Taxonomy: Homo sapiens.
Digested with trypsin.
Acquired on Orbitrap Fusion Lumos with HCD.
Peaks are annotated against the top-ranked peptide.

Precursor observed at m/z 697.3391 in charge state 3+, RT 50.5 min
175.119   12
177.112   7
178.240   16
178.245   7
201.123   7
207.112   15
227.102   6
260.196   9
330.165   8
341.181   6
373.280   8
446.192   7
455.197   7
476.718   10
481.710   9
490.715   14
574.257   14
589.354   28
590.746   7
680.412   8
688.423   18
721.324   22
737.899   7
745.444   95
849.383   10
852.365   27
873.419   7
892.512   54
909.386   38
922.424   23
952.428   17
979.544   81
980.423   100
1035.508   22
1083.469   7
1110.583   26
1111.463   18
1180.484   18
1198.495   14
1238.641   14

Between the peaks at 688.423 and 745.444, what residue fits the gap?
The residue matching the gap of 57.021 is glycine (G), residue mass 57.021.

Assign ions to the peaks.
- y2+, 260.196
- internal SEL, 330.165
- y3+, 373.280
- b8-H2O++, 446.192
- b8++, 455.197
- b9-H2O++, 481.710
- b9++, 490.715
- b5+, 574.257
- y5+, 589.354
- b11-H2O++, 590.746
- y6+, 688.423
- b6+, 721.324
- y7+, 745.444
- b7+, 852.365
- y16++, 873.419
- y8+, 892.512
- b8+, 909.386
- a9+, 952.428
- y9+, 979.544
- b9+, 980.423
- a10+, 1083.469
- y10+, 1110.583
- b10+, 1111.463
- b11-H2O+, 1180.484
- b11+, 1198.495
- y12+, 1238.641

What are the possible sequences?
TSRNDFMGAMSFGVSELLK (0.99)

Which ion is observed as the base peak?
The peak at m/z 980.423 is assigned to b9+, which represents the first 9 residues (TSRNDFMGA), charge 1+.